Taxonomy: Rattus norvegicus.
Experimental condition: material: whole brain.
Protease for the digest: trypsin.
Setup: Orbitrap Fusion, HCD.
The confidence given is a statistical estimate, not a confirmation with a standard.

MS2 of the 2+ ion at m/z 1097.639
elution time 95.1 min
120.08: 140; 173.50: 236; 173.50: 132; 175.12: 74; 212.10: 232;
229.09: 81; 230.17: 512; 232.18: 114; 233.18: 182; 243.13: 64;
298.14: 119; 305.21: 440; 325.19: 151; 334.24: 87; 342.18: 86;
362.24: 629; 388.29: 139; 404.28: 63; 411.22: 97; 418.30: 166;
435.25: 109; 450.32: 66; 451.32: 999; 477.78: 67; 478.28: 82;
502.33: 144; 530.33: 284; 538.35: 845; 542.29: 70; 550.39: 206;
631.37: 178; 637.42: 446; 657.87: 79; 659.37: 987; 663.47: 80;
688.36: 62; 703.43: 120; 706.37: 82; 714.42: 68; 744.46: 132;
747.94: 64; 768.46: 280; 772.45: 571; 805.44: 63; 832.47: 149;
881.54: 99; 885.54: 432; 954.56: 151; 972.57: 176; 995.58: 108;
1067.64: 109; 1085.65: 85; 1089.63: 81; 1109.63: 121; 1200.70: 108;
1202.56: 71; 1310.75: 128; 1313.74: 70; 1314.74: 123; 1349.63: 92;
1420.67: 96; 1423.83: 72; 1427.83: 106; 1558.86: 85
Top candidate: [TMTpro]-GPAEILSLNNLMVSK[TMTpro]
P(correct): 99%
Also possible: none found
Calculated mass: 2193.2688 Da
Intensity explained: 64%
Protein match: Gamma-aminobutyric acid receptor subunit alpha-6 (Gabra6, P30191)
Position in protein: 96-110
Peak identities: y1 (451.32), y2 (538.35), y3 (637.42), y4 (768.46), y5 (881.54), y6 (995.58), y7 (1109.63), b1 (362.24), b3 (530.33), b4 (659.37), b5 (772.45), b6 (885.54), b7 (972.57), b8 (1085.65), b10 (1313.74), b7-H2O (954.56), b8-H2O (1067.64), a1 (334.24), a3 (502.33), a4 (631.37), a5 (744.46), internal NN (229.09), internal EI (243.13), internal PAE (298.14), internal LNN (342.18), internal PAEI (411.22), intact tag (305.21)